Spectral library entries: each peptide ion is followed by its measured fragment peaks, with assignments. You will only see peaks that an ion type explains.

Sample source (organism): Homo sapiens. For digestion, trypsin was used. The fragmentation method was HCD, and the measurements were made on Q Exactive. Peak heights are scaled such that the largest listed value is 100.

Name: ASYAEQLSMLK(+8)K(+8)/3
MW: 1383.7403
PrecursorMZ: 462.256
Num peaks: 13
101.0712 13 imm Q
102.0552 12 imm E
131.0813 25 a2
136.0755 100 imm Y
137.1161 54 y1-H2O
155.1267 31 y1
159.0760 14 b2
291.2355 17 y2
404.3192 10 y3
622.3904 19 y5
735.4733 11 y6
992.5779 8 y8
1063.6171 9 y9
Reliability: 99%

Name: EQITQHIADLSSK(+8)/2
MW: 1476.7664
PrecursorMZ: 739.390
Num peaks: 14
101.0711 14 imm Q
102.0554 27 a1
110.0717 100 imm H
137.1163 60 y1-H2O
155.1278 29 y1
240.0980 24 b2-H2O
242.1578 20 y2
258.1082 37 b2
329.1893 13 y3
442.2747 19 y4
628.3331 14 y6
730.8850 12 precursor-NH3++
878.4727 15 y8
1107.5718 15 y10
Reliability: 99%

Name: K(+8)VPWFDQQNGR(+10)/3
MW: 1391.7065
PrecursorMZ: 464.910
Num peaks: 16
101.0713 20 imm Q
120.0809 100 imm F
159.0912 27 imm W
185.1271 29 y1
218.1750 9 b2-H2O
236.1848 15 b2
242.1485 24 y2
356.1911 44 y3
431.2079 15 int PWF
467.2223 15 y4-NH3
484.2492 35 y4
546.2335 19 int PWFD
595.2799 36 y5-NH3
612.3054 29 y5
727.3347 21 y6
874.4020 13 y7
Reliability: 99%

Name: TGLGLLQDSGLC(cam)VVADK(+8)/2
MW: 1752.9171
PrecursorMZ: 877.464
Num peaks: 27
137.1162 42 y1-H2O
143.1177 57 int GL-CO
155.1270 57 y1
159.0764 36 b2
171.1125 50 int GL
228.1337 29 int GLG
242.1498 29 int LQ
254.1488 32 b3-H2O
270.1533 58 y2
272.1593 32 b3
284.1962 34 int LGL
311.1705 59 b4-H2O
329.1812 100 b4
341.1881 96 y3
414.2701 92 a5
424.2546 55 b5-H2O
440.2599 91 y4
442.2649 71 b5
537.3400 40 b6-H2O
539.3284 33 y5
699.3546 41 y6
869.4675 29 y8
956.4932 65 y9
1071.5220 95 y10
1182.5519 56 y11-NH3
1199.5756 70 y11
1312.6594 84 y12
Reliability: 99%